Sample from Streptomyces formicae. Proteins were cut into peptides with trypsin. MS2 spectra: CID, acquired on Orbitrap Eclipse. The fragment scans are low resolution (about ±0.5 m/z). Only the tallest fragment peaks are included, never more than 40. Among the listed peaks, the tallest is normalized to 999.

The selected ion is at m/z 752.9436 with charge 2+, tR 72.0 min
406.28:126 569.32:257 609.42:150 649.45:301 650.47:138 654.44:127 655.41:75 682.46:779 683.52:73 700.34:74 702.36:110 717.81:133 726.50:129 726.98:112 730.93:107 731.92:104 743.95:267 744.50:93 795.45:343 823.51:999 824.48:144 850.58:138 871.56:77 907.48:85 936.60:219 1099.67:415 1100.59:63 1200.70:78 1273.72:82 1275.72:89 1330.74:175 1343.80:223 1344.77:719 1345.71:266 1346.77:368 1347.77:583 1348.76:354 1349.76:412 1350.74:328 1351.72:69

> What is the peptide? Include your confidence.
(tmtpro)-TYLPAGPNVLR
Conf.: confident, 99%

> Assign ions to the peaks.
406.28: b1
569.32: b2
654.44: a3
682.46: b3
683.52: b3 isotope
726.50: y7
743.95: p-H2O++
823.51: y8
824.48: y8 isotope
850.58: b5
907.48: b6
936.60: y9
1099.67: y10
1200.70: b9-NH3
1330.74: b10

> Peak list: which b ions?
b1, b2, b3, b5, b6 and b10.

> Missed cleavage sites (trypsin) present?
The peptide contains none.